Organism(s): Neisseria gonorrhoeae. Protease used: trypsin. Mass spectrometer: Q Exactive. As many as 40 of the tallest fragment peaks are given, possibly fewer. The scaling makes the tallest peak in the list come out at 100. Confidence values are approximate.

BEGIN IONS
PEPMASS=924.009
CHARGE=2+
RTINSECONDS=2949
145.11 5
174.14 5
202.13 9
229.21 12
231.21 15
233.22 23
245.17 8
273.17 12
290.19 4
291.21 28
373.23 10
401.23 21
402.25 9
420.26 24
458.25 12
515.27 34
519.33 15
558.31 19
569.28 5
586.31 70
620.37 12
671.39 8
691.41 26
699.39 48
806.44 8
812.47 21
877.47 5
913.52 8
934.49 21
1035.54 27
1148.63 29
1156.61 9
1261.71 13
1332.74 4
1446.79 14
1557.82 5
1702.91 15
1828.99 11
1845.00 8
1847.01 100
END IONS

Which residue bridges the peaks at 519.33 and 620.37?
It works out to 101.04, which fits threonine (T) (residue mass 101.05).

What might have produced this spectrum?
(+144.10)-GAQGGAILTGADATVEK(+144.10) (very high)

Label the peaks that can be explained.
| m/z | ion |
|---|---|
| 1847.01 | precursor |
| 586.31 | b6 |
| 699.39 | b7 |
| 515.27 | b5 |
| 1148.63 | y10 |
| 291.21 | y1 |
| 1035.54 | y9 |
| 691.41 | y5 |
| 420.26 | y2 |
| 812.47 | b8 |
| 934.49 | y8 |
| 401.23 | b3 |
| 558.31 | a6 |
| 519.33 | y3 |
| 1446.79 | y14 |
| 1261.71 | y11 |
| 620.37 | y4 |
| 273.17 | b2 |
| 458.25 | b4 |
| 373.23 | a3 |
| 202.13 | b1 |
| 402.25 | y2-H2O |
| 1156.61 | b12 |
| 671.39 | a7 |
| 913.52 | b9 |
| 806.44 | y6 |
| 245.17 | a2 |
| 877.47 | y7 |
| 145.11 | cleaved tag |
| 569.28 | b6-NH3 |
| 174.14 | a1 |
| 1557.82 | y15-NH3 |
| 1332.74 | y12 |

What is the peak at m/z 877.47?
m/z 877.47 is identified as y7, representing the last 7 residues (ADATVEK), charge 1+.

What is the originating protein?
Carbamoyl phosphate synthase small chain (carA, Q50983), residues 126 to 142.